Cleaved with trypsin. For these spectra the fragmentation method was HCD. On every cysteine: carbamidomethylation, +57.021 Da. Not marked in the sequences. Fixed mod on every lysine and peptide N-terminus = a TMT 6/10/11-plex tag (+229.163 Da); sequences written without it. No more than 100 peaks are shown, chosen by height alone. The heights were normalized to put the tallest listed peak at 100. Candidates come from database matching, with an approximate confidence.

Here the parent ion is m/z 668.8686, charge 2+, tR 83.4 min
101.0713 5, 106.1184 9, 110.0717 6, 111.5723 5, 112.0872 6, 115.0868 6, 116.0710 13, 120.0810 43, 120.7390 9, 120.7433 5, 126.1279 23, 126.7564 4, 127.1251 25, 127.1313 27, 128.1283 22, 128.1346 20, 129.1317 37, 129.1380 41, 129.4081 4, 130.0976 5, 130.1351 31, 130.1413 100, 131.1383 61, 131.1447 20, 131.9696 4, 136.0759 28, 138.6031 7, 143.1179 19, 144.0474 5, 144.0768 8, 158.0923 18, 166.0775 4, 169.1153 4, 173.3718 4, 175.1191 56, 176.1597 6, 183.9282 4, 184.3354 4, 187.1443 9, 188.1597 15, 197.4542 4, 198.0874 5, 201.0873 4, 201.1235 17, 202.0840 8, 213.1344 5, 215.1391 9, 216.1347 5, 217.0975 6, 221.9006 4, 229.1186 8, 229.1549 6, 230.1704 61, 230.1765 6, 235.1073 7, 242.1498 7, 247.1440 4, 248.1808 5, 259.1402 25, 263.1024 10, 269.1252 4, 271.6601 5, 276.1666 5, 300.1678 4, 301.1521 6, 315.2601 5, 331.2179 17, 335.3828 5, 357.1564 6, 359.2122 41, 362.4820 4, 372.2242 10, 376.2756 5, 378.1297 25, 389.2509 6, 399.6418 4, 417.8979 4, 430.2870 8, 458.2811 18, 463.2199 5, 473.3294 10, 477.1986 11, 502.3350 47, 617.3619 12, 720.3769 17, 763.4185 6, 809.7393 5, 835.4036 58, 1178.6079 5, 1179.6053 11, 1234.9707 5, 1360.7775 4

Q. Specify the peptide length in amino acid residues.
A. 9 residues.

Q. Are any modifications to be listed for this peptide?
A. No.

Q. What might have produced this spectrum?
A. EVFDDILTR
Conf.: 99%

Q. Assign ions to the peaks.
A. 112.0872: R-NH3 immonium | 120.0810: F immonium | 126.1279: tag reporter | 127.1251: tag reporter | 127.1313: tag reporter | 128.1283: tag reporter | 128.1346: tag reporter | 129.1317: tag reporter | 129.1380: tag reporter | 130.1351: tag reporter | 130.1413: tag reporter | 131.1383: tag reporter | 131.1447: tag reporter | 158.0923: y1-NH3 | 175.1191: y1 | 187.1443: int LT-CO | 201.1235: int DI-CO | 215.1391: int LT | 229.1186: int DI | 230.1704: tag ion | 235.1073: int FD-CO | 247.1440: int VF | 259.1402: y2-NH3 | 263.1024: int FD | 276.1666: y2 | 331.2179: a1 | 359.2122: b1 | 372.2242: y3-NH3 | 378.1297: int FDD | 389.2509: y3 | 430.2870: a2 | 458.2811: b2 | 477.1986: int VFDD | 502.3350: y4 | 617.3619: y5 | 720.3769: b4 | 835.4036: b5

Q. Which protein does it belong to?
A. RE15216p (Dmel\CG33217, Q8MS38), residues 372 to 380.

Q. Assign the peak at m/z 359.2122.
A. The signal at m/z 359.2122 corresponds to b1, namely the first residue (E), charge 1+.

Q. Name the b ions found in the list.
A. b1, b2, b4 and b5.

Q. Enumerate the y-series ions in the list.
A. y1, y2, y3, y4 and y5.